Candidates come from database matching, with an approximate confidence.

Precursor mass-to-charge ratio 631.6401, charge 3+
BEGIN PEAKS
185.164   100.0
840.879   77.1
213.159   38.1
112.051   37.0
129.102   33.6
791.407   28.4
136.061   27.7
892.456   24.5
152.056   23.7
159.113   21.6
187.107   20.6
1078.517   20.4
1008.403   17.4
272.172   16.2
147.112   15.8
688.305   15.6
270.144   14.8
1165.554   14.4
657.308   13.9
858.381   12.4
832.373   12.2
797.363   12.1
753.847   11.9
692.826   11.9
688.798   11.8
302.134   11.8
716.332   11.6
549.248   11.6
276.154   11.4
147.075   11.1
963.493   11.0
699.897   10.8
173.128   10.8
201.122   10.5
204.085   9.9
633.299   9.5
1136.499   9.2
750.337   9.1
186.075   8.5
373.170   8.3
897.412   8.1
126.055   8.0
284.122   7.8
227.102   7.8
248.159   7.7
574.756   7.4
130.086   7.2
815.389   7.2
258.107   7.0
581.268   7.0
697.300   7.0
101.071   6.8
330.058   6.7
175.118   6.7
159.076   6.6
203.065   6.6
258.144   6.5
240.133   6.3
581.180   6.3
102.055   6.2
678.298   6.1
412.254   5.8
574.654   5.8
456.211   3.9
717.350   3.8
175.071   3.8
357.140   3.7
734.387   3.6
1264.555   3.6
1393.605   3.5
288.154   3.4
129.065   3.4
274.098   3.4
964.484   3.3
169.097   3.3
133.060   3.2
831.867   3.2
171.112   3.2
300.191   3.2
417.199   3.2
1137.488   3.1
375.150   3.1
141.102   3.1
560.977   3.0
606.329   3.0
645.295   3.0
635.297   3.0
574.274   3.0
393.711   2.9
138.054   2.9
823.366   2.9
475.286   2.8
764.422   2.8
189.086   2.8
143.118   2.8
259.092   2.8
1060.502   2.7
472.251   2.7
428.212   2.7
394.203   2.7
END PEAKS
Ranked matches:
- VLSSIEQKSNEEGSEEK (confidence 99%)
Modified residues: none | Molecular formula: C77H129N21O34 | Precursor mass error: -1.4 ppm | Backbone bonds with an ion: 12 of 16 | Protein match: 14-3-3 protein sigma (SFN, P31947) | Neutral mass: 1891.898 Da | Residues whose order the peaks leave open: S9-E11, G13-E15
Annotation: 147.112 y1, 276.154 y2, 549.248 y5, 678.298 y6, 1008.403 y9, 1136.499 y10, 1264.555 y11, 1393.605 y12, 697.300 y12++, 753.847 y13++, 797.363 y14++, 840.879 y15++, 897.412 y16++, 213.159 b2, 300.191 b3, 129.102 y1-H2O, 130.086 y1-NH3, 258.144 y2-H2O, 688.305 y12-H2O++, 688.798 y12-NH3++, 831.867 y15-H2O++, 832.373 y15-NH3++, 692.826 b13-NH3++, 185.164 a2, 270.144 LSS-H2O internal, 288.154 LSS internal, 417.199 SSIE internal, 101.071 Q immonium, 102.055 E immonium

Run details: The sample was sourced from Homo sapiens. Cleavage enzyme: trypsin. Note that fragmentation was by HCD.